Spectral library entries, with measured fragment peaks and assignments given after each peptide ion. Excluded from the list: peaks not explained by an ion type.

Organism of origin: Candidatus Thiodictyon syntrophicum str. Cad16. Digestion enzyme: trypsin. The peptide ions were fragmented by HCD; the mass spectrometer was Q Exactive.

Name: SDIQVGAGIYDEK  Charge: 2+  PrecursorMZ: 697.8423
m=129.102 i=3 [y1-H2O], m=136.075 i=4 [immonium Y], m=147.113 i=4 [y1], m=200.139 i=9 [int QV-CO], m=203.066 i=16 [b2], m=228.134 i=3 [int QV]
m=242.149 i=43 [int IQ], m=258.144 i=13 [y2-H2O], m=276.155 i=24 [y2], m=288.154 i=8 [a3], m=298.139 i=4 [b3-H2O], m=299.170 i=4 [int GAGI]
m=316.149 i=32 [b3], m=357.176 i=5 [int DIQ], m=391.180 i=14 [y3], m=398.239 i=3 [int IQVG], m=426.198 i=4 [b4-H2O], m=444.208 i=22 [b4]
m=526.251 i=3 [b5-NH3], m=531.267 i=5 [y10-H2O(2+)], m=543.277 i=12 [b5], m=554.244 i=37 [y4], m=667.328 i=5 [y5], m=724.351 i=23 [y6]
m=795.386 i=13 [y7], m=852.408 i=100 [y8], m=951.477 i=60 [y9], m=1062.504 i=16 [y10-NH3], m=1079.538 i=3 [y10], m=1080.545 i=4 [y10 13C]
Confidence in the match: 0.99

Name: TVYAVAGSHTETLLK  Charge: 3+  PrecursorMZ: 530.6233
m=129.102 i=12 [y1-H2O], m=130.086 i=9 [y1-NH3], m=136.076 i=28 [immonium Y], m=143.118 i=5 [int AV-CO], m=147.113 i=8 [y1], m=171.113 i=4 [int AV]
m=173.129 i=100 [a2], m=201.124 i=22 [b2], m=207.113 i=20 [int YA-CO], m=235.108 i=23 [int YA], m=260.197 i=4 [y2], m=334.176 i=5 [int VYA]
m=474.330 i=2 [y4], m=528.788 i=17 [y10(2+)], m=578.324 i=8 [y11(2+)], m=578.824 i=8 [y11(2+) 13C], m=613.840 i=8 [y12(2+)], m=985.537 i=14 [y9]
m=1056.574 i=10 [y10]
Confidence in the match: 0.99

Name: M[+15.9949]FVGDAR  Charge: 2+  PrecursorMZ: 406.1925
m=120.081 i=11 [immonium F], m=158.092 i=3 [y1-NH3], m=175.119 i=12 [y1], m=231.113 i=3 [b2-CH4SO], m=246.156 i=100 [y2], m=267.116 i=26 [a2]
m=295.111 i=4 [b2], m=330.181 i=6 [b3-CH4SO], m=374.193 i=15 [precursor-CH4SO(2+)], m=394.179 i=6 [b3], m=418.203 i=27 [y4], m=502.230 i=7 [b5-CH4SO]
m=517.273 i=37 [y5], m=664.340 i=6 [y6]
Confidence in the match: 0.99

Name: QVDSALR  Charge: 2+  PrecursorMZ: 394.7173
m=158.093 i=11 [y1-NH3], m=175.072 i=5 [int DS-CO], m=175.119 i=36 [y1], m=185.056 i=3 [int DS-H2O], m=200.139 i=18 [a2], m=203.067 i=3 [int DS]
m=210.124 i=5 [b2-H2O], m=211.108 i=15 [b2-NH3], m=256.093 i=4 [int DSA-H2O], m=271.176 i=8 [y2-NH3], m=274.104 i=2 [int DSA], m=288.204 i=18 [y2]
m=325.151 i=5 [b3-H2O], m=359.241 i=23 [y3], m=385.712 i=48 [precursor-H2O(2+)], m=446.272 i=53 [y4], m=483.221 i=9 [b5-H2O], m=543.289 i=9 [y5-H2O]
m=561.300 i=100 [y5], m=660.367 i=11 [y6]
Confidence in the match: 0.99

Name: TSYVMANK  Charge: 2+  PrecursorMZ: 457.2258
m=129.102 i=40 [y1-H2O], m=136.076 i=100 [immonium Y], m=147.112 i=11 [y1], m=161.092 i=47 [a2], m=189.087 i=20 [b2], m=235.144 i=22 [int YV-CO]
m=261.155 i=39 [y2], m=263.139 i=14 [int YV], m=332.191 i=16 [y3], m=334.139 i=13 [b3-H2O], m=463.233 i=78 [y4], m=562.302 i=54 [y5]
m=725.366 i=45 [y6]
Confidence in the match: 0.99